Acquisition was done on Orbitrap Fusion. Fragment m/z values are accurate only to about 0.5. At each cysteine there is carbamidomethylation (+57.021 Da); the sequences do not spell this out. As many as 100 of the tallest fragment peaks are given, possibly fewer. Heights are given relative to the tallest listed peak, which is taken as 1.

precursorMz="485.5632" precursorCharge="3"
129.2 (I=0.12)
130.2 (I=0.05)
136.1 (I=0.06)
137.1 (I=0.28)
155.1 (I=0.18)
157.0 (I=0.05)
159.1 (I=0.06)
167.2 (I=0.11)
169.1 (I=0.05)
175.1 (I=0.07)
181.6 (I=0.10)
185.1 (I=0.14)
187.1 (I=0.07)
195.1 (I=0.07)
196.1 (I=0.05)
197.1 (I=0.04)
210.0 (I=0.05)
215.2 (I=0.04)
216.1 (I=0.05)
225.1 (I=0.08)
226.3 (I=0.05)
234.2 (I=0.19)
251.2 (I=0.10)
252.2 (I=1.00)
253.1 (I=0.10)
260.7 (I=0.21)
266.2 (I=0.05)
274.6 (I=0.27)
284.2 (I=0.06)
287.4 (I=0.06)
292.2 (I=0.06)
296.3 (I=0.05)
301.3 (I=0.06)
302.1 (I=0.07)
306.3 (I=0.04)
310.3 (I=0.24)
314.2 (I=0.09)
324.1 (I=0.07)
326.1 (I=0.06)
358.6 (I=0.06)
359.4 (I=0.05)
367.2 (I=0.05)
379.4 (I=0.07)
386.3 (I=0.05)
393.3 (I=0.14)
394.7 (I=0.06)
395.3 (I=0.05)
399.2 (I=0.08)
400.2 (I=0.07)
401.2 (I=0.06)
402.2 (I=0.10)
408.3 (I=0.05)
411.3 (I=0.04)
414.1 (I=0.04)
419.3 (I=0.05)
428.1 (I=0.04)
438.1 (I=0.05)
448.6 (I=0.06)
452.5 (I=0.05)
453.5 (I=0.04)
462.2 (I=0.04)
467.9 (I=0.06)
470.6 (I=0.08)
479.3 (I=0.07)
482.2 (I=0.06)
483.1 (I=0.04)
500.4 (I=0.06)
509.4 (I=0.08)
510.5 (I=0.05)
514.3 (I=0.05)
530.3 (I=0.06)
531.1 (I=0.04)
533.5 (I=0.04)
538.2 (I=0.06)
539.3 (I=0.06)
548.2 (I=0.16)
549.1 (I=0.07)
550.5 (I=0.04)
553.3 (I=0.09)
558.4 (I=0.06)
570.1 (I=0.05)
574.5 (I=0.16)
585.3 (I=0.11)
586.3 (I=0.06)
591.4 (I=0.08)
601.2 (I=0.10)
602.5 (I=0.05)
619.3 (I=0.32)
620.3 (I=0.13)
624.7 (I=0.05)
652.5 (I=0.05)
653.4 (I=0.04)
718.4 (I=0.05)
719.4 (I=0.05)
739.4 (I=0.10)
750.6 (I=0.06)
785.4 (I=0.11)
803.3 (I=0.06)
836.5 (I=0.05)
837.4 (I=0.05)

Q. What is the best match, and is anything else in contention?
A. {"HSHGEAPSVDADPK(+8)": 0.99}

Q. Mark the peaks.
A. 155.1 is y1, 252.2 is y2, 367.2 is y3, 553.3 is y5, 739.4 is y7, 836.5 is y8, 225.1 is b2, 181.6 is b3(2+), 548.2 is b5, 274.6 is b5(2+), 619.3 is b6, 310.3 is b6(2+), 803.3 is b8, 137.1 is y1-18, 234.2 is y2-18, 601.2 is b6-18, 393.3 is b8-18(2+), 402.2 is b8(2+) or b12(3+), 549.1 is b5 M+1, 620.3 is b6 M+1

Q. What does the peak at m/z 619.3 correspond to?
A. mz=619.3; ion=b6; description=the first 6 residues (HSHGEA), charge 1+

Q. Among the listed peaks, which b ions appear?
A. b2, b3, b5, b6 and b8.